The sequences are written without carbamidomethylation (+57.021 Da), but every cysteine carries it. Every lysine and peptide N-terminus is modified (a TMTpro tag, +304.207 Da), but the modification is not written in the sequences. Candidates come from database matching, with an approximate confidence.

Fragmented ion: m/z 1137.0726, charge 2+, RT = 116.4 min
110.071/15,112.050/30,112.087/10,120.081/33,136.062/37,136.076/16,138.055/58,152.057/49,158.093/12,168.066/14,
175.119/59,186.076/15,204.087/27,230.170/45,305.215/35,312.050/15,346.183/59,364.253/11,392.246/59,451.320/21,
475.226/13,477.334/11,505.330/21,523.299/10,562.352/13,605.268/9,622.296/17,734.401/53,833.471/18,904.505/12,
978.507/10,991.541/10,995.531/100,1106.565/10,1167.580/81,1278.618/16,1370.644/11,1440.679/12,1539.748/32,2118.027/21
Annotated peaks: 175.119 is y1 +R, 346.183 is y3 +GN, 475.226 is y4 +E, 622.296 is y5 +F, 995.531 is y8 +FLI, 1167.580 is y10 +GD, 1440.679 is y13 +ASD, 1539.748 is y14 +V, 392.246 is b1 +S, 505.330 is b2 +L, 562.352 is b3 +G, 734.401 is b5 +GD, 833.471 is b6 +V, 904.505 is b7 +A, 991.541 is b8 +S, 1106.565 is b9 +D, 1278.618 is b11 +GD, 158.093 is y1-NH3, 605.268 is y5-NH3, 978.507 is y8-NH3, 364.253 is a1, 477.334 is a2, 112.087 is Imm-R-NH3, 120.081 is Imm-F, 305.215 is tag ion
Proposed peptide: SLGGDVASDGDFLIFEGNR
How sure: near certain, 99%
Alternatives: none close
Molecular formula: C93[13C]7H154N24[15N]2O34 | Mass error: +0.4 ppm | Intensity explained: 65% | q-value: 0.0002

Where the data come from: Sampled organism(s): Homo sapiens. The enzyme used for digestion was trypsin. Peptides were fragmented with HCD and the spectra were recorded on Orbitrap Exploris 480.